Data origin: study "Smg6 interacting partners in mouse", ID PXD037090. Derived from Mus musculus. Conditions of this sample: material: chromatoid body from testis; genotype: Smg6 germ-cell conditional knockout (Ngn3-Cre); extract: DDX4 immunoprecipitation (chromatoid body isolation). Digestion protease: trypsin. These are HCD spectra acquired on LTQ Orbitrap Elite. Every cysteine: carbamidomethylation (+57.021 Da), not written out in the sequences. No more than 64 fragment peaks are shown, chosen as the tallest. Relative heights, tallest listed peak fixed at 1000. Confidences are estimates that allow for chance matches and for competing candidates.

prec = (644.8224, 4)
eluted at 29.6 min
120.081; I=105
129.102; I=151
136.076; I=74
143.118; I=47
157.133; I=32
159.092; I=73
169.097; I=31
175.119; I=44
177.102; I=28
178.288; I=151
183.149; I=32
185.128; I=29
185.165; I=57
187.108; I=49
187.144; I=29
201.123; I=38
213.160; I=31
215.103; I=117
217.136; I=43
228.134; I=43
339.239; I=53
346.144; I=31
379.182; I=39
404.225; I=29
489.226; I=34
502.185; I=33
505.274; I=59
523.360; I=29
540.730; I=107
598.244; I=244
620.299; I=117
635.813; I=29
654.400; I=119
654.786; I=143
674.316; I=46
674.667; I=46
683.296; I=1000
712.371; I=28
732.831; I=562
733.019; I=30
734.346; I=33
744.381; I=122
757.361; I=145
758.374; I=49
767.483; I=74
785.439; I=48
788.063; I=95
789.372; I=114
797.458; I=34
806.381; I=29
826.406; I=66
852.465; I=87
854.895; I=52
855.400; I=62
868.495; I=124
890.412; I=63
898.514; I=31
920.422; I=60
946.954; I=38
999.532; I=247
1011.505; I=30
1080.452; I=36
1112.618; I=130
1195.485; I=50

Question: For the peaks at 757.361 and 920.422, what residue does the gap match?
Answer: The gap comes to 163.061. The residue that fits is tyrosine (Y), residue mass 163.063.

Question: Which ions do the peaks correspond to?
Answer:
- 175.119: y1 +R
- 404.225: y4 +TAG
- 505.274: y5 +T
- 620.299: y6 +D
- 757.361: y7 +H
- 379.182: y7^2
- 920.422: y8 +Y
- 1080.452: y9 +C
- 540.730: y9^2
- 1195.485: y10 +D
- 598.244: y10^2
- 654.786: y11^2 +I
- 683.296: y12^2 +G
- 732.831: y13^2 +V
- 789.372: y14^2 +I
- 854.895: y15^2 +M
- 890.412: y16^2 +A
- 946.954: y17^2 +L
- 744.381: y20^3 +PLK
- 788.063: y21^3 +M
- 826.406: y22^3 +D
- 215.103: b2 +VD
- 346.144: b3 +M
- 797.458: b7
- 868.495: b8 +A
- 999.532: b9 +M
- 1112.618: b10 +I
- 187.108: a2
- 157.133: int LA-CO
- 185.128: int LA
- 185.165: int IV-CO
- 213.160: int IV
- 339.239: int PLK
- 523.360: int PLKLA
- 654.400: int PLKLAM
- 136.076: immonium Y
- 855.400: y15^2 13C

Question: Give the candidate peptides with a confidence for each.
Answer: VDMPLKLAMIVGIDCYHDTTAGR
Confidence in the match: 99%
Other contenders: none